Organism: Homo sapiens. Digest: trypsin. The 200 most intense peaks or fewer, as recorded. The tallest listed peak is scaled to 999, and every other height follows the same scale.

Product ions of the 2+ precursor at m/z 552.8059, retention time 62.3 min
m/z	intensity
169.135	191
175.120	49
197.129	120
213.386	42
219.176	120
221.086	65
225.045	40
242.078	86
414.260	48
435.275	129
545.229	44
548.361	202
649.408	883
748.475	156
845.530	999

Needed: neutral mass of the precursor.
In daltons, 1103.597, from (m/z − 1.00728) × 2.

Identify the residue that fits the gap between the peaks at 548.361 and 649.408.
Gap 101.047: threonine (T), residue mass 101.048.

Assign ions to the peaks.
175.120 y1 | 435.275 y3 | 548.361 y4 | 649.408 y5 | 748.475 y6 | 845.530 y7 | 414.260 y7-H2O++ | 242.078 b3-H2O | 169.135 int. PV-CO | 197.129 int. PV

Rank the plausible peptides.
GSDPVTIFLR
Conf.: firm

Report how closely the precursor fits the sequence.
The error is -0.2 ppm, given a calculated m/z of 552.8060.

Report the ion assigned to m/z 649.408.
Peak m/z 649.408 -> y5: the last 5 residues (TIFLR), charge 1+.